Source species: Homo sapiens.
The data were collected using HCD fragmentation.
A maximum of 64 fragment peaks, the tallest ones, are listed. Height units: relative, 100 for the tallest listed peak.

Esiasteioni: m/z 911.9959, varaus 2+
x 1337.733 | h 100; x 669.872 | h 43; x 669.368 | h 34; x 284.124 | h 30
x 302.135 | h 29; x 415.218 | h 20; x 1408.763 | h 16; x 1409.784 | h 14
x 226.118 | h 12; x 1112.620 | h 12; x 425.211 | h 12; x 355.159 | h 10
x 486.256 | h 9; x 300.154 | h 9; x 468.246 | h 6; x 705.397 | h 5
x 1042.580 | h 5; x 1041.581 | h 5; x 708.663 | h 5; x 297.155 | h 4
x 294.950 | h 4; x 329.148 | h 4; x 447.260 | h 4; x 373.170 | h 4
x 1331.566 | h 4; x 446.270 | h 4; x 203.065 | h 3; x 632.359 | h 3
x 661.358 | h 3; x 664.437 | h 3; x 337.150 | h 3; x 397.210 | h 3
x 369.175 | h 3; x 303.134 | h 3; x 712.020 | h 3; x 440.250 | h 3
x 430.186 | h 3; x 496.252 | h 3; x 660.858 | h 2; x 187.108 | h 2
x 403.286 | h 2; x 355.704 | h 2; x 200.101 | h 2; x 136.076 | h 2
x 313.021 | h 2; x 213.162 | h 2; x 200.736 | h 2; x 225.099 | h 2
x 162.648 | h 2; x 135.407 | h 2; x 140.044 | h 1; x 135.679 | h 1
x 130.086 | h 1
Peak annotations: 1337.733 -> y12, 669.872 -> y12++ isotope, 669.368 -> y12++, 284.124 -> b3-H2O, 302.135 -> b3, 415.218 -> b4, 1408.763 -> y13, 226.118 -> PQ internal, 1112.620 -> y10, 425.211 -> PQAQ internal, 486.256 -> b5, 468.246 -> b5-H2O, 1042.580 -> y9 isotope, 1041.581 -> y9, 297.155 -> APQ internal, 446.270 -> y4, 203.065 -> b2, 632.359 -> y5, 661.358 -> y12-NH3++ isotope, 397.210 -> b4-H2O, 660.858 -> y12-NH3++, 187.108 -> SV internal, 200.101 -> QA internal, 213.162 -> VL internal
Ranking:
1. DSVLAPQAQPIAWASLR | firm
Calculated mass: 1821.9737 Da
Precursor error: +1.9 ppm
Bond coverage: 8 of 16
From protein: Zinc finger protein SNAI1 (SNAI1, O95863)
Location: 62-78
Species: Homo sapiens
Neutral mass: 1821.977 Da